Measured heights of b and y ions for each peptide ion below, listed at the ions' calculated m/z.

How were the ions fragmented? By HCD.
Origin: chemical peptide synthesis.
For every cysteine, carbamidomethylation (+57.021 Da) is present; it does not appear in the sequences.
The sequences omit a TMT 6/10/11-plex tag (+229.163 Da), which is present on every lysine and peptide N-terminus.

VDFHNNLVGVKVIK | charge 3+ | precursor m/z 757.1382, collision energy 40
329.239 23 b1
364.700 21 b4++
376.276 89 y1
421.722 41 b5++
444.266 100 b2
473.347 13 y4++
478.743 61 b6++
489.360 41 y2
522.881 5 y5++
535.285 21 b7++
551.392 25 y6++
588.428 30 y3
591.334 43 b3
600.926 13 y7++
613.330 5 b9++
728.393 29 b4
771.511 10 y10++
840.040 11 y11++
841.493 20 b11++
842.436 18 b5
891.027 11 b12++
913.574 7 y12++
945.686 30 y4
956.479 26 b6
1044.755 9 y5
1069.563 19 b7
1101.776 40 y6
1168.631 14 b8
1200.844 14 y7
1225.653 5 b9
1324.721 5 b10
1427.971 7 y9

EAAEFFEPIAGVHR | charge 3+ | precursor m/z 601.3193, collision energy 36
175.119 16 y1
270.156 3 y5++
312.178 6 y2
326.698 2 y6++
359.213 7 b1
375.224 20 y7++
411.246 3 y3
430.250 10 b2
468.268 23 y4
501.287 19 b3
539.305 59 y5
630.330 95 b4
652.389 20 y6
749.442 100 y7
777.398 83 b5
878.484 10 y8
924.466 19 b6
1025.553 6 y9
1053.509 16 b7

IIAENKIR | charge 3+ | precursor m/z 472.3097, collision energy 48
175.119 95 y1
288.203 14 y2
343.254 100 b1
380.256 8 y4++
456.338 69 b2
480.295 3 y6++
527.375 42 b3
536.837 11 y7++
564.363 4 b6++
656.418 21 b4
759.504 3 y4
770.461 9 b5
888.546 2 y5
959.584 8 y6
1072.668 7 y7

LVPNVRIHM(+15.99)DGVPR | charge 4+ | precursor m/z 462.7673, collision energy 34
136.589 3 y2++
175.119 16 y1
272.172 56 y2
343.254 60 b1
345.666 5 y6++
371.240 8 y3
386.915 15 b8+++
414.195 2 y7++
428.262 88 y4
435.927 5 b9+++
437.231 2 y11+++
442.323 74 b2
454.798 71 b6++
469.582 6 y12+++
474.269 14 b10+++
493.276 7 b11+++
511.340 37 b7++
543.289 48 y5
548.788 3 y9++
579.869 100 b8++
598.322 4 y10++
653.418 10 b4
655.343 5 y11++
690.324 3 y6
703.870 6 y12++
739.411 3 b11++
752.487 2 b5

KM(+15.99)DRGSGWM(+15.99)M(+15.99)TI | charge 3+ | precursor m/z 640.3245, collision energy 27
132.102 14 y1
233.150 90 y2
294.218 10 b1++
380.185 33 y3
425.249 95 b3++
503.299 14 b4++
527.220 14 y4
603.837 14 b7++
696.877 48 b8++
770.394 100 b9++
843.912 76 b10++
894.436 19 b11++
1070.476 19 y9

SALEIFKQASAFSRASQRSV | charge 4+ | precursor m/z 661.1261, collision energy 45
118.086 5 y1
205.118 6 y2
317.202 21 b1
361.219 5 y3
388.239 35 b2
489.278 4 y4
501.323 42 b3
576.310 14 y5
624.392 30 b7++
630.366 100 b4
633.831 4 y12++
647.347 17 y6
688.421 15 b8++
697.860 6 y13++
723.940 8 b9++
743.450 37 b5
752.088 4 y18+++
761.095 4 b17+++
767.456 16 b10++
802.974 8 b11++
876.489 3 y14++
890.518 12 b6
1071.087 5 y17++

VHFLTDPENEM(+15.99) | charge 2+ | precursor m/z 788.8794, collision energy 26
166.053 8 y1
295.096 6 y2
329.239 3 b1
409.139 9 y3
466.298 8 b2
471.766 9 b6++
520.292 1 b7++
584.814 11 b8++
613.366 9 b3
635.234 40 y5
641.835 16 b9++
706.356 48 b10++
726.450 18 b4
750.261 5 y6
827.498 16 b5
851.309 2 y7
942.525 100 b6
1039.577 2 b7
1168.620 21 b8
1282.663 13 b9
1411.706 6 b10